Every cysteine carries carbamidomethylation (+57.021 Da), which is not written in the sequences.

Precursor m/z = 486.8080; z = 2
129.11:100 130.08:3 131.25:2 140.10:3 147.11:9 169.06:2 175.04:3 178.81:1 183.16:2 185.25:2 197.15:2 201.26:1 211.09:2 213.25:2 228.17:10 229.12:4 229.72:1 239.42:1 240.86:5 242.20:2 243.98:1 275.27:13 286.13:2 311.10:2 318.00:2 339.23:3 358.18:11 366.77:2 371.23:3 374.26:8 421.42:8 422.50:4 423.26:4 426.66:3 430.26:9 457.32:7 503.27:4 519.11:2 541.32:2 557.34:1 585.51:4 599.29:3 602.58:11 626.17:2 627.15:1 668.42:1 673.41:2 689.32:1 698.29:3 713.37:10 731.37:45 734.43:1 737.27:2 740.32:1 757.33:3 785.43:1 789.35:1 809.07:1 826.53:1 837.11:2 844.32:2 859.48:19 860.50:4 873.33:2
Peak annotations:
147.11: y1
275.27: y2
374.26: y3
503.27: y4
731.37: y6
859.48: y7
430.26: y7 2+
242.20: b2
371.23: b3
599.29: b5
698.29: b6
129.11: y1-H2O
713.37: y6-H2O
421.42: y7-H2O 2+
860.50: y7 isotope
What it could be:
1. IKEVEVKK	confident
Modifications: none | Formula: C44H81N11O13 | Monoisotopic mass: 971.6015 Da | Precursor mass error: -0.1 ppm | Explained intensity: 65% | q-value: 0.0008 | Precursor neutral mass: 971.601 Da

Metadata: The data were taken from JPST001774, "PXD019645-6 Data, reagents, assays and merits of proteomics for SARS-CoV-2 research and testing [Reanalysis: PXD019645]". Enzyme used for proteolysis: trypsin. The spectra were recorded on Orbitrap Fusion Lumos. Fragment m/z values are accurate only to about 0.5.